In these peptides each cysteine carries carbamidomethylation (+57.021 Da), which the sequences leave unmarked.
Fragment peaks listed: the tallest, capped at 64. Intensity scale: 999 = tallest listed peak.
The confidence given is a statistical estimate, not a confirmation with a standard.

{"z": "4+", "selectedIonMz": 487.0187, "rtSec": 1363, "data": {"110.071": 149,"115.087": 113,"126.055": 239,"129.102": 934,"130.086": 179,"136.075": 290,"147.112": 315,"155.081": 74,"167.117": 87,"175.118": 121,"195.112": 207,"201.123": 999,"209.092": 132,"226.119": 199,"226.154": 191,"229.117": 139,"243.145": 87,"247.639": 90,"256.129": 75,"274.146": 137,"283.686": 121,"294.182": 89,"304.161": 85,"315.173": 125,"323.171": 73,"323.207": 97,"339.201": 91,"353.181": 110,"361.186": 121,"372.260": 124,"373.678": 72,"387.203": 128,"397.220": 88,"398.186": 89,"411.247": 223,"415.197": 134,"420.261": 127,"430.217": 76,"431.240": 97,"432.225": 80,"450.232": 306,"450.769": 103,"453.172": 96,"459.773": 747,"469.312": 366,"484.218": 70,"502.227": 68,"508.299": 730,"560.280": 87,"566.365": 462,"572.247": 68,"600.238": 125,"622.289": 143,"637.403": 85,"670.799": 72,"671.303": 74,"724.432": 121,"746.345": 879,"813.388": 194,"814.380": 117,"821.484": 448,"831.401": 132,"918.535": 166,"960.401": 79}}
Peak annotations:
147.112,y(1) +K
372.260,y(3) +PK
469.312,y(4) +P
566.365,y(5) +P
283.686,y(5)(2+)
637.403,y(6) +A
724.432,y(7) +S
821.484,y(8) +P
411.247,y(8)(2+)
918.535,y(9) +P
459.773,y(9)(2+)
508.299,y(10)(2+) +P
339.201,y(10)(3+)
243.145,b(2) +NK
397.220,b(4) +PG
247.639,b(5)(2+) +P
831.401,b(8) +YSS
129.102,y(1)-18
130.086,y(1)-17
450.769,y(9)-18(2+)
226.119,b(2)-17
323.171,b(3)-17
813.388,b(8)-18
155.081,PG internal
167.117,PP-28 internal
195.112,PP internal
226.154,KP internal
256.129,PSA internal
294.182,VPP internal
323.207,PPK internal
353.181,PPSA internal
415.197,PGPY internal
420.261,PPPK internal
450.232,PPPSA internal
502.227,PGPYS internal
136.075,imm. Y
Sequence: NKPGPYSSVPPPSAPPPKK
Certainty: near certain, 99%
Chemical formula: C90H141N23O25
Precursor mass error: -0.6 ppm
Backbone bonds with an ion: 13 of 18
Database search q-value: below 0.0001
From protein: Nucleolar and coiled-body phosphoprotein 1 (NOLC1, Q14978)
Taxon: Homo sapiens
Residues whose order the peaks leave open: N1-K2, P3-G4, Y6-S8, P17-K18

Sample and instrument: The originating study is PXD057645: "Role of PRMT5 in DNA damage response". Taxonomy: Homo sapiens. Sample conditions: treatment: untreated. The peptides result from digestion with trypsin. MS2 spectra: HCD, acquired on Orbitrap Exploris 240.